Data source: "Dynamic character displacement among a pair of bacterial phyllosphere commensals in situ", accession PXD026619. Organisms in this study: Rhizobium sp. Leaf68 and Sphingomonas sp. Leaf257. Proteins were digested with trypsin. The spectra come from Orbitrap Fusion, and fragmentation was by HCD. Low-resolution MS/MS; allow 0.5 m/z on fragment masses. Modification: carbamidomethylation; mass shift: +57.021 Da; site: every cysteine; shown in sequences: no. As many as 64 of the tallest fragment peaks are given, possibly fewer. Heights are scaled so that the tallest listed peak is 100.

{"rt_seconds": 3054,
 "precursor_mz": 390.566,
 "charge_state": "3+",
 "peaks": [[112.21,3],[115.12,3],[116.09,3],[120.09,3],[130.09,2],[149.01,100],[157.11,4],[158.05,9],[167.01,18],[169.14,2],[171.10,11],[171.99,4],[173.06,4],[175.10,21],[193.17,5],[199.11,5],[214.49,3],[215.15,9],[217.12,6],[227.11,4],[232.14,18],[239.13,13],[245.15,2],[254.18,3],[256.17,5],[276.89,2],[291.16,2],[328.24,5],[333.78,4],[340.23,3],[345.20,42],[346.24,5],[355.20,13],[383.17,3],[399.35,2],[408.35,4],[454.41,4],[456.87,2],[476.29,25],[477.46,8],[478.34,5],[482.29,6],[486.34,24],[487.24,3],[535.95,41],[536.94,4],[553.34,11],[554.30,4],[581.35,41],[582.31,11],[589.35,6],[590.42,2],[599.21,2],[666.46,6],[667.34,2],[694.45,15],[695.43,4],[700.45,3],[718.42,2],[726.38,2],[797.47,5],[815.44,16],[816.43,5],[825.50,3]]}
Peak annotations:
175.10  y1 +R
232.14  y2 +G
345.20  y3 +L
476.29  y4 +M
239.13  y4(2+)
589.35  y5 +L
718.42  y6 +E
815.44  y7 +P
408.35  y7(2+)
486.34  y8(2+) +R
535.95  y9(2+) +V
199.11  b2 +VV
355.20  b3 +R
581.35  b5 +PE
291.16  b5(2+)
694.45  b6 +L
825.50  b7 +M
157.11  y1-18
158.05  y1-17
215.15  y2-17
328.24  y3-17
171.10  a2
553.34  a5
477.46  y4 M+1
582.31  b5 M+1
590.42  y5 M+1
695.43  b6 M+1
816.43  y7 M+1
Possible peptides: {"VVRPELMLGR": 0.99}
Mods: none
Elemental formula: C51H92N16O13S
Calculated mass: 1168.6750 Da
Source protein: Fumarate hydratase class II (fumC, A0ABU5LU46)
Position in protein: 457-466
Order not shown by the fragments: none